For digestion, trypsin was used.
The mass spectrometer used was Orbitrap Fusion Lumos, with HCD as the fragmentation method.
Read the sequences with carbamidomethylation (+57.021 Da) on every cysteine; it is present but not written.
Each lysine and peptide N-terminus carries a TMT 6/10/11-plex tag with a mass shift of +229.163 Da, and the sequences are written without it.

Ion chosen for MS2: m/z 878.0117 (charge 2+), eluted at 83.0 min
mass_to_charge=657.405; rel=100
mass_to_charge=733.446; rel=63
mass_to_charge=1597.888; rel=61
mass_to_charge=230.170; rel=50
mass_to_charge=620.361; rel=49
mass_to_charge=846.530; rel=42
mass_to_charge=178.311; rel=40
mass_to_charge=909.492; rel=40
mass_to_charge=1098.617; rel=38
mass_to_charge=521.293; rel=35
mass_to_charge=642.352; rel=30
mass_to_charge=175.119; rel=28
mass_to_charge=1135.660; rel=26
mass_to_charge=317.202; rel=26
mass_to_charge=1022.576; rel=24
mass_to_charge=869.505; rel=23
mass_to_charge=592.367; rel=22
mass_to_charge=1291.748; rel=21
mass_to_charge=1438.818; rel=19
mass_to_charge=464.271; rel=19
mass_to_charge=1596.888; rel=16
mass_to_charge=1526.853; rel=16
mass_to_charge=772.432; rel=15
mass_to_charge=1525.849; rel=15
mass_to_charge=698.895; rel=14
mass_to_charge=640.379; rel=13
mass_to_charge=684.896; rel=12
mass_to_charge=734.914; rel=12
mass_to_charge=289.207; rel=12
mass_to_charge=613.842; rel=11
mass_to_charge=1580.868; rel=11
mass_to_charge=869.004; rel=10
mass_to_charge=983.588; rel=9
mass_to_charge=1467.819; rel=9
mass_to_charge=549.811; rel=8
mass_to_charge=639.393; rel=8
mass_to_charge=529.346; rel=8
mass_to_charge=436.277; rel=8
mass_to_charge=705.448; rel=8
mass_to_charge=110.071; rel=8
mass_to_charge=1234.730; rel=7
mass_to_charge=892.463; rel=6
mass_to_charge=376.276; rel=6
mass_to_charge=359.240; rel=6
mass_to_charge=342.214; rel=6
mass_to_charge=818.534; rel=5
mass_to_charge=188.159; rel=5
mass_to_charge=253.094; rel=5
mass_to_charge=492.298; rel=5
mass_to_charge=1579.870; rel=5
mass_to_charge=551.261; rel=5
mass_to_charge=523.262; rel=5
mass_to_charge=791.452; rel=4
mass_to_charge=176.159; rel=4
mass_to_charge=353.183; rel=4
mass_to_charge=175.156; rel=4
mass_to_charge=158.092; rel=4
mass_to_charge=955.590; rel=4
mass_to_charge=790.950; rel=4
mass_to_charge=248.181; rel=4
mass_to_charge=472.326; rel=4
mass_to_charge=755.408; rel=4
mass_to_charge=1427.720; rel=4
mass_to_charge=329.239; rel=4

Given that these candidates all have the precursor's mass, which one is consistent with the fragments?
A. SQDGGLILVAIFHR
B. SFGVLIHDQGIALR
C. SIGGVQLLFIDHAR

Answer: B (SFGVLIHDQGIALR).

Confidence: 0.99
Peak labels:
y(1) 175.119
y(3) 359.240
y(4) 472.326
y(5) 529.346
y(6) 657.405
y(7) 772.432
y(8) 909.492
y(9) 1022.576
y(10) 1135.660
y(11) 1234.730
y(12) 1291.748
y(13) 1438.818
b(1) 317.202
b(2) 464.271
b(3) 521.293
b(4) 620.361
b(5) 733.446
b(6) 846.530
b(7) 983.588
b(7)++ 492.298
b(8) 1098.617
b(8)++ 549.811
b(9)++ 613.842
b(10)++ 642.352
b(11)++ 698.895
b(12) 1467.819
b(13)++ 790.950
y(1)-NH3 158.092
y(3)-NH3 342.214
y(6)-NH3 640.379
y(7)-NH3 755.408
y(8)-NH3 892.463
a(1) 289.207
a(2) 436.277
a(4) 592.367
a(5) 705.448
a(6) 818.534
a(7) 955.590
parent-H2O++ 869.004
parent-NH3++ 869.505
int(HD) 253.094
imm. H 110.071
whole tag 230.170
b(13)++ 13C 791.452